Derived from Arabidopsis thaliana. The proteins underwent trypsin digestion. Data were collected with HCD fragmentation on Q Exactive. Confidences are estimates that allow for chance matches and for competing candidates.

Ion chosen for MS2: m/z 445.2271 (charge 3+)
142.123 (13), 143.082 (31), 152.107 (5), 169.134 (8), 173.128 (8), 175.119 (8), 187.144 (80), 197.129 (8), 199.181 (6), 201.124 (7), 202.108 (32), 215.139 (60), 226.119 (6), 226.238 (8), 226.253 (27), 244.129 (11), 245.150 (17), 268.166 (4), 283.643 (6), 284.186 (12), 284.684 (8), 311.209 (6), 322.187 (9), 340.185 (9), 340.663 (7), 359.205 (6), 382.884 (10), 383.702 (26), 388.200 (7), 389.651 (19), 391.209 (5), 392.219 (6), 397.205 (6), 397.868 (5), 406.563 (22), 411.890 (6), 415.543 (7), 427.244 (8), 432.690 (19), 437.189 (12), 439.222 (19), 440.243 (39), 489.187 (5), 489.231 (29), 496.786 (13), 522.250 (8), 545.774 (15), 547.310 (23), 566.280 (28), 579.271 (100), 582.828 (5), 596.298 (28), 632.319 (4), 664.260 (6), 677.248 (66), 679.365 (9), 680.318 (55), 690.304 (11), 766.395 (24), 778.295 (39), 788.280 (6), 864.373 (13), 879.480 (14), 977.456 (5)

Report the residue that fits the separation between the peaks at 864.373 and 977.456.
Gap 113.083: leucine or isoleucine (L/I), residue mass 113.084.

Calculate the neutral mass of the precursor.
Neutral mass = 3 × (m/z − 1.00728) = 1332.659 Da.

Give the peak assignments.
y1 175.119 | y5 664.260 | y7 864.373 | y7 2+ 432.690 | y8 977.456 | y8 2+ 489.231 | y9 2+ 545.774 | y10 2+ 596.298 | y10 3+ 397.868 | b2 143.082 | b3 244.129 | y5-H3PO4 566.280 | y5-H3PO4 2+ 283.643 | y6-H3PO4 679.365 | y6-H3PO4 2+ 340.185 | y7-H3PO4 766.395 | y7-H3PO4 2+ 383.702 | y8-H3PO4 879.480 | y9-H3PO4 2+ 496.786 | y10-H3PO4 2+ 547.310 | y11-H3PO4 2+ 582.828 | b3-H2O 226.119 | p-H2O 3+ 439.222

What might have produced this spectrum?
  AATLLSLGS(+79.97)HQR (prob. 99%)